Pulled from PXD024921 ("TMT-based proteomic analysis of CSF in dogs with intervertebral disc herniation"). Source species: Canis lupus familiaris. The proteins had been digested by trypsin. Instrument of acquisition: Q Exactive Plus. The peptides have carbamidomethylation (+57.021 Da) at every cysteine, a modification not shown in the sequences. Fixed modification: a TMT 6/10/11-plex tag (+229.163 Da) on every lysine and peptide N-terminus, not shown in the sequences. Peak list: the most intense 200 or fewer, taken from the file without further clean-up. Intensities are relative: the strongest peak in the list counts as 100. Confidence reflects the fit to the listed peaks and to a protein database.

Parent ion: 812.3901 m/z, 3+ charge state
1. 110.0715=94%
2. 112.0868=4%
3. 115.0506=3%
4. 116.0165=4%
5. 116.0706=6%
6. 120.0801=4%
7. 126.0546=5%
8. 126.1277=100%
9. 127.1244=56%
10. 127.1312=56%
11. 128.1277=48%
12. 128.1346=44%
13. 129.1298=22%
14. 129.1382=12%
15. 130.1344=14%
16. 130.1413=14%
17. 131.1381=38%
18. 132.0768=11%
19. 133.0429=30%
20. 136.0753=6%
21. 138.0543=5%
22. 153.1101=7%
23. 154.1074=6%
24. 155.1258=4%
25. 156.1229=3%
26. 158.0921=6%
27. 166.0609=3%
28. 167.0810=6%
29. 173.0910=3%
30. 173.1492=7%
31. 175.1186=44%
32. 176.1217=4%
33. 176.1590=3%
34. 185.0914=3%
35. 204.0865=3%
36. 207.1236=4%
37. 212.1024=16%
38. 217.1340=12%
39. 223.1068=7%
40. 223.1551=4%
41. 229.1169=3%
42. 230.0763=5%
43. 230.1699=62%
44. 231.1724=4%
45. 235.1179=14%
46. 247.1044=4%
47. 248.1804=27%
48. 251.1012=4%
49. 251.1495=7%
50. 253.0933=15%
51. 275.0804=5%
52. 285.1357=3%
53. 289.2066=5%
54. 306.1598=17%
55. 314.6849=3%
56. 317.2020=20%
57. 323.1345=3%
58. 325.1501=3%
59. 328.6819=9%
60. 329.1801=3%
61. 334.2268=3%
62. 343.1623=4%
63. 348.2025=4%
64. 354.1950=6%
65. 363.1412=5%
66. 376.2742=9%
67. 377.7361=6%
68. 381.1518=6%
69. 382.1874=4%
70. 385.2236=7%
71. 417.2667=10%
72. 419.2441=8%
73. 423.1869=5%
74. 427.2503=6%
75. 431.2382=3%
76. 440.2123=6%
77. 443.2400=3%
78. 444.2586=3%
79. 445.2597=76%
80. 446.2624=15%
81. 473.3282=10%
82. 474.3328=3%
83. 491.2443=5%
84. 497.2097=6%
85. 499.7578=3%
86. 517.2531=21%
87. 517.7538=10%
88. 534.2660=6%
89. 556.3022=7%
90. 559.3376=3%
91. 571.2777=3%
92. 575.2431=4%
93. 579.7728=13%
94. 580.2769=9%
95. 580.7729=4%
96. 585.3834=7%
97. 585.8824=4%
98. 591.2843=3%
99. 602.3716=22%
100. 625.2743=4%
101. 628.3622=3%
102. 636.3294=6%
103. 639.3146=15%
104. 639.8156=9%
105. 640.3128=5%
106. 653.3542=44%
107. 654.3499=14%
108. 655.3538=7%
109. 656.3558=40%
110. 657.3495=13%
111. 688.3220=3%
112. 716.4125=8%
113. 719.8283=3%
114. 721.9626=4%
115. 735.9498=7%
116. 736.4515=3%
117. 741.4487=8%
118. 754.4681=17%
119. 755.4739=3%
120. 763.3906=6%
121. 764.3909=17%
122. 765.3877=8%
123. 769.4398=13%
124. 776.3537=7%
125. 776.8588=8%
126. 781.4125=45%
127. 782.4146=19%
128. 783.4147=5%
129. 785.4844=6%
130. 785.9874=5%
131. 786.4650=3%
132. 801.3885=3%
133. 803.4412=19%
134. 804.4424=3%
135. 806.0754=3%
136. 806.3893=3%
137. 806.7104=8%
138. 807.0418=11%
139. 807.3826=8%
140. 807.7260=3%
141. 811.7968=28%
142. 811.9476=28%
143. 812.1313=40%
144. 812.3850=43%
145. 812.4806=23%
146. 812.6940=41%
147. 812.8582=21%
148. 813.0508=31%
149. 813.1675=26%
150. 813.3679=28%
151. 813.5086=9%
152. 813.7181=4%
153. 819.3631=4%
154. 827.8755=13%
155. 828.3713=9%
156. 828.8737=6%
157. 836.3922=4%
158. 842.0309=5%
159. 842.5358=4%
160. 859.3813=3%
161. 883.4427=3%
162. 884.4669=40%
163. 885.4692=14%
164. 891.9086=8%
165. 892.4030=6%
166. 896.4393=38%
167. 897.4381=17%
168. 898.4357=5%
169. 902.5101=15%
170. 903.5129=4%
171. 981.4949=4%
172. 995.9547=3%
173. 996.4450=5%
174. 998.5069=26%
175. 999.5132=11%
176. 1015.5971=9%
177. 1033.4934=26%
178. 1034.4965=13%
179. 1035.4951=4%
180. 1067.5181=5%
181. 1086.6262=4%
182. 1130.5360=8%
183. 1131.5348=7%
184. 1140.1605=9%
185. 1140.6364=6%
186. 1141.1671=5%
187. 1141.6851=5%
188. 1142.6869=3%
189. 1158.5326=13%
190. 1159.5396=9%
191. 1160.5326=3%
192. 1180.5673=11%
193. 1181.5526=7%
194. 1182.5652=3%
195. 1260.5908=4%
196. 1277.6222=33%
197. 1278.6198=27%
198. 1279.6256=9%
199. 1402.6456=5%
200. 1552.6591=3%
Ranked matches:
- SQPNLDNCPFHDQPHLMR - firm, 99%
Modifications: only the fixed ones
Error: +0.5 ppm
Intensity explained: 65%
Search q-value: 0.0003
Precursor neutral mass: 2434.148 Da
Order not shown by the fragments: P3-N4
Peak identities: 110.07 H immonium, 112.09 R-NH3 immonium, 120.08 F immonium, 126.13 reporter, 127.12 reporter, 127.13 reporter, 128.13 reporter, 128.13 reporter, 129.13 reporter, 129.14 reporter, 130.13 reporter, 130.14 reporter, 131.14 reporter, 133.04 C(cam) immonium, 158.09 y1-NH3, 175.12 y1, 176.12 y1 iso1, 207.12 internal PH-CO, 212.10 internal PN, 223.16 internal HL-CO, 229.12 internal LD, 230.08 internal DN, 230.17 intact tag, 231.17 intact tag iso1, 235.12 internal PH, 251.15 internal HL, 253.09 internal HD, 275.08 internal NC, 285.14 internal FH, 289.21 a1, 306.16 y2, 317.20 b1, 343.16 internal NLD, 348.20 internal PHL, 381.15 internal HDQ, 382.19 internal PFH, 417.27 a2, 419.24 y3, 427.25 b2-H2O, 440.21 y7-NH3 2+, 445.26 b2, 446.26 b2 iso1, 517.25 y8 2+, 517.75 y8 2+ iso1, 556.30 y4, 625.27 internal PFHDQ, 628.36 a4, 636.33 y5-NH3, 639.31 y10 2+, 639.82 y10 2+ iso1, 640.31 y10 2+ iso2, 653.35 y5, 656.36 b4, 741.45 a5, 764.39 y6-NH3, 765.39 y6-NH3 iso1, 769.44 b5, 776.35 y12 2+, 776.86 y12 2+ iso1, 781.41 y6, 782.41 y6 iso1, 783.41 y6 iso2, 806.39 precursor-H2O 3+, 806.71 precursor-NH3 3+, 807.04 precursor-NH3 3+ iso1, 807.38 precursor-NH3 3+ iso2, 812.39 precursor 3+, 819.36 b12-NH3 2+, 827.88 b12 2+, 828.37 b12 2+ iso1, 828.87 b12 2+ iso2, 884.47 b6, 885.47 b6 iso1, 891.91 b13 2+, 892.40 b13 2+ iso1, 896.44 y7, 897.44 y7 iso1, 898.44 y7 iso2, 995.95 y16 2+, 998.51 b7, 999.51 b7 iso1, 1033.49 y8, 1034.50 y8 iso1, 1035.50 y8 iso2, 1158.53 b8, 1159.54 b8 iso1, 1180.57 y9, 1260.59 y10-NH3, 1277.62 y10, 1278.62 y10 iso1, 1279.63 y10 iso2